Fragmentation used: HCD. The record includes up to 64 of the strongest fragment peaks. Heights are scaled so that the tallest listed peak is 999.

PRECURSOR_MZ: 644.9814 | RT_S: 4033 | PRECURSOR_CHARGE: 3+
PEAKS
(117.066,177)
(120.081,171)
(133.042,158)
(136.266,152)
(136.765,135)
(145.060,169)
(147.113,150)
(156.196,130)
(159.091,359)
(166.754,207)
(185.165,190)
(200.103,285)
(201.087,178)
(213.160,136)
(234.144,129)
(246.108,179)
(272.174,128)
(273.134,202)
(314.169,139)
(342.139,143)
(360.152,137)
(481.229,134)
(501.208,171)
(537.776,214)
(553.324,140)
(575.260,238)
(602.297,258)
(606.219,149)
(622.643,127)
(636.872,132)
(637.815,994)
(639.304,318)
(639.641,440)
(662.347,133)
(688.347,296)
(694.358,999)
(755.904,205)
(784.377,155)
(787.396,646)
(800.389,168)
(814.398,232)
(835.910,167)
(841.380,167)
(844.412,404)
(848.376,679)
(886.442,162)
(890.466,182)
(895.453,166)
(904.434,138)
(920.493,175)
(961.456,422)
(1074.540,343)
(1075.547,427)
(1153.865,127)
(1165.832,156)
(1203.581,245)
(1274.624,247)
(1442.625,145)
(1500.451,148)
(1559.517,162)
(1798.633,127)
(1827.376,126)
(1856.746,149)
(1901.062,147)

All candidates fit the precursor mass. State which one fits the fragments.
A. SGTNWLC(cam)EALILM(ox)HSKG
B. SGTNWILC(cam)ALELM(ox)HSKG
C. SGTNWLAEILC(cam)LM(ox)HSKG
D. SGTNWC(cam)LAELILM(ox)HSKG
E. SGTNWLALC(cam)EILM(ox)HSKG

C

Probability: 0.99
Annotation: 117.066 is a2+, 133.042 is immonium C(cam), 145.060 is b2+, 159.091 is immonium W, 201.087 is internal AE, 246.108 is b3+, 314.169 is internal LAE, 342.139 is b4-H2O+, 360.152 is b4+, 481.229 is y8++, 537.776 is y9++, 575.260 is y5+, 602.297 is y10++, 637.815 is y11++, 639.304 is p-NH3+++, 639.641 is p-NH3+++ isotope, 688.347 is y6+, 694.358 is y12++, 784.377 is y7-CH4SO+, 787.396 is y13++, 835.910 is y14-NH3++, 841.380 is b8-H2O+, 844.412 is y14++, 848.376 is y7+, 886.442 is y15-NH3++, 961.456 is y8+, 1074.540 is y9+, 1075.547 is y9+ isotope, 1203.581 is y10+, 1274.624 is y11+